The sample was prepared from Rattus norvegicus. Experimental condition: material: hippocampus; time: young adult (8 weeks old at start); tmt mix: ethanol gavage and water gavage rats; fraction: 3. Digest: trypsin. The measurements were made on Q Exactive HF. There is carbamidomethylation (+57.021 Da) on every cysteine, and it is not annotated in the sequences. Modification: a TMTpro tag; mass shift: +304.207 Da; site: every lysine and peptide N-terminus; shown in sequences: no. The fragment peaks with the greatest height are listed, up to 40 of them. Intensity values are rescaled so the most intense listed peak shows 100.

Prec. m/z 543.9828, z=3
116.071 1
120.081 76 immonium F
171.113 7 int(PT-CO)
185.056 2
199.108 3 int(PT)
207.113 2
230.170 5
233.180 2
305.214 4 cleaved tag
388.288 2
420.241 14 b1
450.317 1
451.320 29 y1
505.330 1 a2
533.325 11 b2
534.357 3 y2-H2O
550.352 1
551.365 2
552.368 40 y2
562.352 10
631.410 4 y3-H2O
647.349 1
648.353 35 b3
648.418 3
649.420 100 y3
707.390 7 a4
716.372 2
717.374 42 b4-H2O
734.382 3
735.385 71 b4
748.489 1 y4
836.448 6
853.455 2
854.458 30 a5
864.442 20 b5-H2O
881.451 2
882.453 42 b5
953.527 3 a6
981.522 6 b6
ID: DIDSFVPTK
Assignment confidence: secure, 99%
Formula: C62[13C]14H122N12[15N]4O22
Calculated mass: 1628.9271 Da
Error: -0.3 ppm
Backbone bonds with an ion: 8 of 8
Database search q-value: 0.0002
Protein: Dihydrolipoyllysine-residue acetyltransferase component of pyruvate dehydrogenase complex, mitochondrial (Dlat, P08461)